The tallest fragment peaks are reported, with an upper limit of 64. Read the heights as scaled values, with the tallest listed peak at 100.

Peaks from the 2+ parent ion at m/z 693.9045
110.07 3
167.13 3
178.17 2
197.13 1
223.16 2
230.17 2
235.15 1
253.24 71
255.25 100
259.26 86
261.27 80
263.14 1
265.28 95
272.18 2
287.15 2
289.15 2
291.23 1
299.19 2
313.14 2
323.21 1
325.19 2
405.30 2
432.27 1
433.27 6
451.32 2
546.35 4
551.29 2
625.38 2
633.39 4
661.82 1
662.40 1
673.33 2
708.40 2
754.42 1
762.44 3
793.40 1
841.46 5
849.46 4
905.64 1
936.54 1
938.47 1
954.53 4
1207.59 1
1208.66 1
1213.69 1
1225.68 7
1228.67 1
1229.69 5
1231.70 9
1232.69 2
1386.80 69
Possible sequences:
1. (tmtpro)-QLSESSK(tmtpro)	90%
Elemental formula: C47[13C]14H105N11[15N]4O20; Calculated monoisotopic mass: 1385.8011 Da; Bond coverage: 6 of 6; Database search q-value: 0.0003; Neutral mass: 1385.794 Da
Identified fragments:
110.07 3 ?
167.13 3 ?
178.17 2 ?
197.13 1 ?
223.16 2 ?
230.17 2 ?
235.15 1 ?
253.24 71 ?
255.25 100 ?
259.26 86 ?
261.27 80 ?
263.14 1 ?
265.28 95 ?
272.18 2 ?
287.15 2 ?
289.15 2 ?
291.23 1 ?
299.19 2 ?
313.14 2 ?
323.21 1 ?
325.19 2 ?
405.30 2 ?
432.27 1 ?
433.27 6 b1+
451.32 2 y1+
546.35 4 b2+
551.29 2 ?
625.38 2 y3+
633.39 4 b3+
661.82 1 ?
662.40 1 ?
673.33 2 ?
708.40 2 ?
754.42 1 y4+
762.44 3 b4+
793.40 1 ?
841.46 5 y5+
849.46 4 b5+
905.64 1 ?
936.54 1 y6-H2O+
938.47 1 ?
954.53 4 y6+
1207.59 1 ?
1208.66 1 ?
1213.69 1 ?
1225.68 7 ?
1228.67 1 ?
1229.69 5 ?
1231.70 9 ?
1232.69 2 ?
1386.80 69 prec+

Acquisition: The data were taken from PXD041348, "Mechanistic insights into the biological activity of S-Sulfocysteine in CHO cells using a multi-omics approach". Sample origin: Cricetulus griseus. The sample: run type: fraction series; strain: CHO-K1 GS; material: cells; extract: tryptic peptides, high pH reversed-phase fraction; fraction: fraction 3. Digestion: trypsin. The instrument in this experiment was timsTOF Pro.